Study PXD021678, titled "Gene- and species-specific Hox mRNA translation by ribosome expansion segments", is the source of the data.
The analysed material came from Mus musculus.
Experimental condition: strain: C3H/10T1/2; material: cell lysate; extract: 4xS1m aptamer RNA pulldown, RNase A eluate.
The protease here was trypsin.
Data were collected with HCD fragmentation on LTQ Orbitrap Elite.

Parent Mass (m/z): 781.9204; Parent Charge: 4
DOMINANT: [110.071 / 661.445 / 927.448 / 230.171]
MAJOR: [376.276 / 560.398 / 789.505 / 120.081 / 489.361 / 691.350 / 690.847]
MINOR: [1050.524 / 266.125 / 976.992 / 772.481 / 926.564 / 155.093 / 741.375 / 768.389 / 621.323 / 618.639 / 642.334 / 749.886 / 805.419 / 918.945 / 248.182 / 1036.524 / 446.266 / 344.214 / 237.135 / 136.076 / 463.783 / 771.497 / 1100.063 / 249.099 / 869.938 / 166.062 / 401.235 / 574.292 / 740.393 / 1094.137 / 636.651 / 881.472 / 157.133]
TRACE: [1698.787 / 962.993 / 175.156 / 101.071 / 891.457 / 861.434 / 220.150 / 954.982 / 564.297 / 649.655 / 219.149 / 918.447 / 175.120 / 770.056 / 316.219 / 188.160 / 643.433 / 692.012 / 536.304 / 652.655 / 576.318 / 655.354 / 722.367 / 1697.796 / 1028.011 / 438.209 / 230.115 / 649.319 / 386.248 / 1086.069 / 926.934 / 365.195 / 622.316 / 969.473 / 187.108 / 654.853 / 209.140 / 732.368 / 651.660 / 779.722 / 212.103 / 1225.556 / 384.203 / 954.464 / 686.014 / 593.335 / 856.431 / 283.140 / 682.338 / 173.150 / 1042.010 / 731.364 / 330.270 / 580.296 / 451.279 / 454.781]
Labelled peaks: y1 at 376.28, y2 at 489.36, y3 at 560.40, y4 at 661.45, y5 at 789.51, y6 at 926.56, y6^2 at 463.78, b12^2 at 805.42, b13^2 at 869.94, b13^3 at 580.30, b14^2 at 927.45, b14^3 at 618.64, b15^2 at 976.99, b15^3 at 651.66, b16^2 at 1050.52, b17^2 at 1100.06, y4-H2O at 643.43, y5-H2O at 771.50, y5-NH3 at 772.48, y5-H2O^2 at 386.25, y6-H2O^2 at 454.78, b13-NH3^2 at 861.43, b14-H2O^2 at 918.45, b14-NH3^2 at 918.95, b16-NH3^2 at 1042.01, VH-CO internal at 209.14, QT-H2O internal at 212.10, QT internal at 230.12, VH internal at 237.14, HQ internal at 266.13, VHQ internal at 365.20, FVH internal at 384.20, HQTA internal at 438.21, immonium Q at 101.07, immonium H at 110.07, immonium F at 120.08, immonium Y at 136.08, tag ion at 230.17
Match: NGYGFINRNDTK[+229.1629]EDVFVHQTAIK[+229.1629] - 0.99
Calculated mass: 3123.6507 Da; Precursor error: +0.6 ppm; Bond coverage: 11 of 22; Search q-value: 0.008; Neutral mass: 3123.652 Da; Stretches of unproven order: N1-K12